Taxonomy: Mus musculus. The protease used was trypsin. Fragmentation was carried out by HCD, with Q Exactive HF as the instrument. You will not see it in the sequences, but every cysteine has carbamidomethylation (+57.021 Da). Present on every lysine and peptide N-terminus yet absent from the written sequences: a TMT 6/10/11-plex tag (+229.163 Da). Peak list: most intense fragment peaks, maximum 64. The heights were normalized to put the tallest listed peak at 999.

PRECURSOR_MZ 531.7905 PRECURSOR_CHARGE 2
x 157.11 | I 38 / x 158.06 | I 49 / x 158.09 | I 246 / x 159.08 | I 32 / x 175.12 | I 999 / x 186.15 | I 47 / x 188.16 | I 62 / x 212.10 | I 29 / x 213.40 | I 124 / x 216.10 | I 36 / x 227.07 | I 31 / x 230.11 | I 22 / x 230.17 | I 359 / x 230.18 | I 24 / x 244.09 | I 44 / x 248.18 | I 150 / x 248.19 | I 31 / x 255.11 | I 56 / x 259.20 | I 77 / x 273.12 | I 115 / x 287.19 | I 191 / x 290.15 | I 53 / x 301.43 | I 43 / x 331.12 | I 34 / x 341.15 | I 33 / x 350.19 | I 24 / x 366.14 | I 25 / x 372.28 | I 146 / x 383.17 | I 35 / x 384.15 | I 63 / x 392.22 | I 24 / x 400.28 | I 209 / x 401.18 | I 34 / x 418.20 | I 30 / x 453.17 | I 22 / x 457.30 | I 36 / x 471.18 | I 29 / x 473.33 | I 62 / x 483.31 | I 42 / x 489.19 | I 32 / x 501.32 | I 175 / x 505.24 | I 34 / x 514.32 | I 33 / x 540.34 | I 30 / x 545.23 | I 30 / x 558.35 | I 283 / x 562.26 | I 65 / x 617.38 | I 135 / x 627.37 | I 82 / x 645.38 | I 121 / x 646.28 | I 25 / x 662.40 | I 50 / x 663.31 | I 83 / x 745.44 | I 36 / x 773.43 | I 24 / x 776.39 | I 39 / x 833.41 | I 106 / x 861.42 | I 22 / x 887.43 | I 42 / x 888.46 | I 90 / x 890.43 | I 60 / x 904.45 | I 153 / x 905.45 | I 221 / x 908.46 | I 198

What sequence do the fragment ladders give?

The precursor's neutral mass is 1061.566 Da, given m/z 531.7905 and charge 2+.

y series | from C-terminus | start H2O + H+ (19.018):
y1 175.12: +156.10 = R
y2 290.15: +115.03 = D
y3 418.20: +128.05 = Q
y4 505.24: +87.04 = S
y5 562.26: +57.02 = G
y6 663.31: +101.05 = T
y7 776.39: +113.08 = L/I
Between the last y ion and the whole peptide (MH+): 286.18 = G with the terminal +229.16

b ladder (N-terminus first), start = proton (1.007):
b1 287.19: +286.18 = G with the terminal +229.16
b2 400.28: +113.09 = L/I
b3 501.32: +101.04 = T
b4 558.35: +57.03 = G
b5 645.38: +87.03 = S
b6 773.43: +128.05 = Q
b7 888.46: +115.03 = D
From the end of the b ladder to the whole peptide (MH+, less water): 156.10 = R

Sequence matched: GLTGSQDR (theoretical mass 1061.567 Da). These steps cannot tell L from I.

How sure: firm
Peak labels: 175.12 = y1; 230.17 = tag ion; 558.35 = b4; 158.09 = y1-NH3; 400.28 = b2; 287.19 = b1; 501.32 = b3; 372.28 = a2; 617.38 = a5; 645.38 = b5; 273.12 = y2-NH3; 888.46 = b7; 663.31 = y6; 627.37 = b5-H2O; 259.20 = a1; 562.26 = y5; 473.33 = a3; 290.15 = y2; 244.09 = int(QD); 483.31 = b3-H2O; 776.39 = y7; 157.11 = y1-H2O; 216.10 = int(SQ); 745.44 = a6; 331.12 = int(SQD); 505.24 = y4; 401.18 = y3-NH3; 159.08 = int(TG); 540.34 = b4-H2O; 545.23 = y5-NH3; 418.20 = y3; 646.28 = y6-NH3; 773.43 = b6